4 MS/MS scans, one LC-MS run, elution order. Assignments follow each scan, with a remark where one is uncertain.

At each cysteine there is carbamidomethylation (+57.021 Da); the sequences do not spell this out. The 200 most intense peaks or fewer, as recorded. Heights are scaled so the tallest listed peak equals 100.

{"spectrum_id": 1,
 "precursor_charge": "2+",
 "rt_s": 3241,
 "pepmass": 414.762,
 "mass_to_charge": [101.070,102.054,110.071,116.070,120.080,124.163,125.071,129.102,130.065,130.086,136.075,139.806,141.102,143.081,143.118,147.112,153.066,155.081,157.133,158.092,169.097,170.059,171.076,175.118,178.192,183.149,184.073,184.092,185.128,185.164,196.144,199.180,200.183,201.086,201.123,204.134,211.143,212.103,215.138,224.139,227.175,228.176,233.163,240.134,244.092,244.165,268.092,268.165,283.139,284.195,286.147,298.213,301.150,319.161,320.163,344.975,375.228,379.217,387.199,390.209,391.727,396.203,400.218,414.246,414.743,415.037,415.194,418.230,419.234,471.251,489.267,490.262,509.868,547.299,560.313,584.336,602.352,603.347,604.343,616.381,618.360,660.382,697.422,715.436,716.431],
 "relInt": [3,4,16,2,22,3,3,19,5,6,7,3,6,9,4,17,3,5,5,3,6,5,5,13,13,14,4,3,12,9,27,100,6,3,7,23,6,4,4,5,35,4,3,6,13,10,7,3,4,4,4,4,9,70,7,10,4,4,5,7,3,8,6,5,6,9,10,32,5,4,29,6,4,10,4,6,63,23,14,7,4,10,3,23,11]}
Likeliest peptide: LLLAPSSK
Confidence in the match: favoured
Alternative assignments: LLLLNDK - outside chance
Peak annotations (top candidate):
y1-H2O 129.102
y1-NH3 130.086
y1 147.112
a2 199.180
a2 iso1 200.183
b2 227.175
b2 iso1 228.176
internal LLA 298.213
y4-H2O 400.218
y4 418.230
y4 iso1 419.234
y5 489.267
y6-H2O 584.336
y6 602.352
y7-H2O 697.422
y7 715.436

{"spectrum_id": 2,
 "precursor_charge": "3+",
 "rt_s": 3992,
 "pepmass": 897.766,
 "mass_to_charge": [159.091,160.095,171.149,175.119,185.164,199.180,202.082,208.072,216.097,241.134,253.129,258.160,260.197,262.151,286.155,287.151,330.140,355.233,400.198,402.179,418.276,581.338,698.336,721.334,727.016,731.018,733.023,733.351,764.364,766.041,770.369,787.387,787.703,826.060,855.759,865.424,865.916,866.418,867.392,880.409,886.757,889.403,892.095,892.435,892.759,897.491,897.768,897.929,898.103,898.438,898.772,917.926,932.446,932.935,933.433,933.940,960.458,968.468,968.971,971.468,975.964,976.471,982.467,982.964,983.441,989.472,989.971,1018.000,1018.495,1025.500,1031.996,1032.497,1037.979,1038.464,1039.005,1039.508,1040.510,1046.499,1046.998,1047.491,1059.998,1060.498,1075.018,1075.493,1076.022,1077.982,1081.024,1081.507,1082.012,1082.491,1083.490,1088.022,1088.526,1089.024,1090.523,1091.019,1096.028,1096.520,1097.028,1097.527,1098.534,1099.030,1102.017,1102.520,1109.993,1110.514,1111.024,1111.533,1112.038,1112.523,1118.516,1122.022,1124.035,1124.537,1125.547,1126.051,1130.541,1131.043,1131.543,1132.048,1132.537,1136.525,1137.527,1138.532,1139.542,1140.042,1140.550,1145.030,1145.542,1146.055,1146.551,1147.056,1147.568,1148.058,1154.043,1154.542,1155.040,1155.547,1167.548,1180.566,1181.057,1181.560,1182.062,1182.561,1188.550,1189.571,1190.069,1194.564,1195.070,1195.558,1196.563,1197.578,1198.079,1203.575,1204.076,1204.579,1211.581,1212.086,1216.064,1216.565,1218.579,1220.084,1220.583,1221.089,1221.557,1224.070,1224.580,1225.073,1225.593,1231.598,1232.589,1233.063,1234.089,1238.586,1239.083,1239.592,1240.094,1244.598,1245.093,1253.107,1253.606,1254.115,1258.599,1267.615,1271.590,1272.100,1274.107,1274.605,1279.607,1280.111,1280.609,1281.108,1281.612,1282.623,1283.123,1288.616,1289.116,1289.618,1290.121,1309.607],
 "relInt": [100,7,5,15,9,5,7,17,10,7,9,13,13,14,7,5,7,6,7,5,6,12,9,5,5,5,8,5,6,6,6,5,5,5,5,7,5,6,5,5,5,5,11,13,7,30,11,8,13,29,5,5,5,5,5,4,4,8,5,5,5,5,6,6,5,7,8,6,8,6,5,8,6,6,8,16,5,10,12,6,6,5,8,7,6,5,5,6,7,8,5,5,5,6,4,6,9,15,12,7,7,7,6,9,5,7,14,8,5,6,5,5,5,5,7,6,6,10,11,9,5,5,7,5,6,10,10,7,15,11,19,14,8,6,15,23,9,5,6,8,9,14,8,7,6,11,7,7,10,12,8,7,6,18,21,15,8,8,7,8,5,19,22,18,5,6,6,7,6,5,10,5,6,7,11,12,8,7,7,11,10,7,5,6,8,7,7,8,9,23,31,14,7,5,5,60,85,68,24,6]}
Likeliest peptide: none found

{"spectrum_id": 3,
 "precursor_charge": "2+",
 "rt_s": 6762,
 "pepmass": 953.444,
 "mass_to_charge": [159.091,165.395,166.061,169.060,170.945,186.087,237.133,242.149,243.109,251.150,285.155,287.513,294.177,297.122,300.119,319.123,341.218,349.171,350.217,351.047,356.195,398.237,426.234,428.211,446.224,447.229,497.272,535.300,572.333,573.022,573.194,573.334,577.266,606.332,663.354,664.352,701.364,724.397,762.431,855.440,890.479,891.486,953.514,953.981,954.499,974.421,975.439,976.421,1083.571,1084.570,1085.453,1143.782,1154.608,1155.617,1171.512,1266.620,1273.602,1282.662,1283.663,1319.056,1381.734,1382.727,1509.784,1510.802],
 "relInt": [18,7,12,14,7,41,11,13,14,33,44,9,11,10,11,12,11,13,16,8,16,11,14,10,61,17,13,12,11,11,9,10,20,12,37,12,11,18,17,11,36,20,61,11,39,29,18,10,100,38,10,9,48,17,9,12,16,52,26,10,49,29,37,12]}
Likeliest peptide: unknown

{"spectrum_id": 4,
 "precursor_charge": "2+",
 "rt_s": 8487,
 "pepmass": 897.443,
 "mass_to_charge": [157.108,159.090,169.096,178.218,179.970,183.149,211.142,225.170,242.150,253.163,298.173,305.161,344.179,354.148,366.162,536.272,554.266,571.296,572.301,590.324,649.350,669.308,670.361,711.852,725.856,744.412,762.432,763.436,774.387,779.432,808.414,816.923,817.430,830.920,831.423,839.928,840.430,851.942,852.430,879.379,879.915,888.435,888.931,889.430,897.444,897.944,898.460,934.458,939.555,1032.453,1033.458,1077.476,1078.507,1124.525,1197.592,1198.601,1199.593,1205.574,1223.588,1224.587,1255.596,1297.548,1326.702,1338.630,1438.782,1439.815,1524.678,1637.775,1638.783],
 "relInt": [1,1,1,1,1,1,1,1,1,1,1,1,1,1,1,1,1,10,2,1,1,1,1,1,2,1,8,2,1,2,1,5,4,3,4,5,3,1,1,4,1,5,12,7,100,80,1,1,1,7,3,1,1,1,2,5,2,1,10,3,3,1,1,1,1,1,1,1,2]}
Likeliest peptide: unassigned

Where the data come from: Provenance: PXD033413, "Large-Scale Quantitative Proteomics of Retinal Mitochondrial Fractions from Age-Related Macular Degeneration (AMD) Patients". The origin of the sample is Homo sapiens. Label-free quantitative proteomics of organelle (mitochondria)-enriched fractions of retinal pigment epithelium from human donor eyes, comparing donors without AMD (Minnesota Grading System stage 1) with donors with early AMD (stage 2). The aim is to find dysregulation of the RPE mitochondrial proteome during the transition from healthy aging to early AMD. RPE pellets freeze/thawed, differential centrifugation to organelle-enriched fraction; surfactant cocktail extraction, precipitation, on-pellet tryptic digestion; nano-LC (65 cm C18, 180 min) Orbitrap Fusion Lumos DDA, HCD, 240k MS1 (IonStar label-free). Recorded for this sample: material: retinal pigment epithelium, organelle-enriched fraction; clinical group: no AMD (Minnesota Grading System stage 1). Cleavage enzyme: trypsin. Instrument = Orbitrap Fusion Lumos.